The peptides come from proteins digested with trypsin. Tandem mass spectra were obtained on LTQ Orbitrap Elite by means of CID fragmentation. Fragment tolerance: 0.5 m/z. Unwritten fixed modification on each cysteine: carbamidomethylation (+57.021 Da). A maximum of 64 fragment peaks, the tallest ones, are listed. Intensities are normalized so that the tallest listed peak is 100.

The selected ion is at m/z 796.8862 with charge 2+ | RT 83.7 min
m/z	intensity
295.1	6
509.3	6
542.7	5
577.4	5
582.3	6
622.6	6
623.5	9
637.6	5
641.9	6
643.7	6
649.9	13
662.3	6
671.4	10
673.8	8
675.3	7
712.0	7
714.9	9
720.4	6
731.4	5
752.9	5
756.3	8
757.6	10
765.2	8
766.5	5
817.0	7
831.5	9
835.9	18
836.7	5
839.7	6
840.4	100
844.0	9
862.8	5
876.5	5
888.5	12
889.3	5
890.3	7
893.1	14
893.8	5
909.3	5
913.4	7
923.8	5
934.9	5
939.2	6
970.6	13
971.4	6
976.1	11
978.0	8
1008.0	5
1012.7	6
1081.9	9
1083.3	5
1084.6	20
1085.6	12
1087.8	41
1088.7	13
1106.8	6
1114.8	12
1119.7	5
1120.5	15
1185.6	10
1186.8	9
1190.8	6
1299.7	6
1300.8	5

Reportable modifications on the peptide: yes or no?
Yes, this peptide carries oxidation on M9.

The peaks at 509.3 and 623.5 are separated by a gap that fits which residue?
The separation is 114.2, consistent with asparagine (N) at residue mass 114.0.

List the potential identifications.
- FFLTNGEIM(ox)TFEK (prob. 0.99)

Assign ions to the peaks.
- b2, 295.1
- b4, 509.3
- b5, 623.5
- y11^2, 649.9
- y5, 671.4
- y6-H2O, 766.5
- y8, 970.6
- y8+i, 971.4
- y9, 1084.6
- y9+i, 1085.6
- y10, 1185.6
- b11-H2O, 1299.7

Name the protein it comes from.
Mannose-binding protein C (MBL2, P11226), residues 138 to 150.

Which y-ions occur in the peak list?
y5, y8, y9, y10 and y11.

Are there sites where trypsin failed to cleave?
Missed cleavages: none.

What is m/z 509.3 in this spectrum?
m/z 509.3 represents b4, namely the first 4 residues (FFLT), charge 1+.